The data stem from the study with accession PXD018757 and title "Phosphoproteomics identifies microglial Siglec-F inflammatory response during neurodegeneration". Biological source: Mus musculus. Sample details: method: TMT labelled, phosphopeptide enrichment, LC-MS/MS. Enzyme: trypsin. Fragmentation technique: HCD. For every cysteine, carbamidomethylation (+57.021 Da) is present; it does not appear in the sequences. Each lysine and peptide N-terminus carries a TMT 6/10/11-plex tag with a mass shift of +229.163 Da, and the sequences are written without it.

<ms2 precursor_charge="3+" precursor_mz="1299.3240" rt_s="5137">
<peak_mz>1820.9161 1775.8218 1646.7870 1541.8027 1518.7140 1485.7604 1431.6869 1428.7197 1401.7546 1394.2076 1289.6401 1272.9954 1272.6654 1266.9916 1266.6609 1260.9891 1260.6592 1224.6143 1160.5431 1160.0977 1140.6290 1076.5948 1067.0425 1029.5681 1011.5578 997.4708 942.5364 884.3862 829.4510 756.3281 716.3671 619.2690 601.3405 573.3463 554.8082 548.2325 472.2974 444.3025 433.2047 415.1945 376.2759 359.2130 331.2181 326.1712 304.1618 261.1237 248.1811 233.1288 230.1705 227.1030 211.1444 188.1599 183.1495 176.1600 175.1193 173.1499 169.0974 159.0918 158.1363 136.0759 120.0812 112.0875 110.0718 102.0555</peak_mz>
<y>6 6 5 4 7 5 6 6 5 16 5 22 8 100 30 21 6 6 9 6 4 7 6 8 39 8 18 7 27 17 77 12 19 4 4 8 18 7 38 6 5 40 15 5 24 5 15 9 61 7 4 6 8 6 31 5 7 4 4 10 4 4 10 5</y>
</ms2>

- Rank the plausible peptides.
    ELEDLLS[Phospho]PLEESVKEQSGTIYLQHADEER | near certain

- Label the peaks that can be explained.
  - imm. E, 102.0555
- imm. H, 110.0718
- imm. R-NH3, 112.0875
- imm. Y, 136.0759
- y(1), 175.1193
- internal-PL-CO, 183.1495
- internal-PL, 211.1444
- whole tag, 230.1705
- y(2), 304.1618
- a(1), 331.2181
- b(1), 359.2130
- y(3)-H2O, 415.1945
- y(3), 433.2047
- a(2), 444.3025
- b(2), 472.2974
- y(4), 548.2325
- a(3), 573.3463
- b(3), 601.3405
- y(5), 619.2690
- b(4), 716.3671
- y(6), 756.3281
- b(5), 829.4510
- y(7), 884.3862
- b(6), 942.5364
- y(8), 997.4708
- b(7)-H3PO4, 1011.5578
- y(16)++, 1067.0425
- b(15)-H3PO4++, 1076.5948
- b(16)-H3PO4++, 1140.6290
- y(18)++, 1160.0977
- y(9), 1160.5431
- y(19)++, 1224.6143
- precursor-H3PO4+++, 1266.6609
- precursor-H3PO4+++ isotope, 1266.9916
- y(22)++, 1394.2076
- y(23)-H3PO4++, 1428.7197
- y(12), 1431.6869
- y(13), 1518.7140
- y(25)-H3PO4++, 1541.8027
- y(14), 1646.7870
- y(15), 1775.8218

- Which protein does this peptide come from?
  Nuclear pore glycoprotein p62 (Nup62, Q63850), residues 406 to 434.

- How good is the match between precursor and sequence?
  Calculation gives m/z 1299.3133, hence an error of +8.2 ppm.

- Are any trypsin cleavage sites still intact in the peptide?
  Missed sites: 1, after K14.

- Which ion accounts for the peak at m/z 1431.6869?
  The ion y(12) gives the peak at m/z 1431.6869; it corresponds to the last 12 residues (GTIYLQHADEER), charge 1+.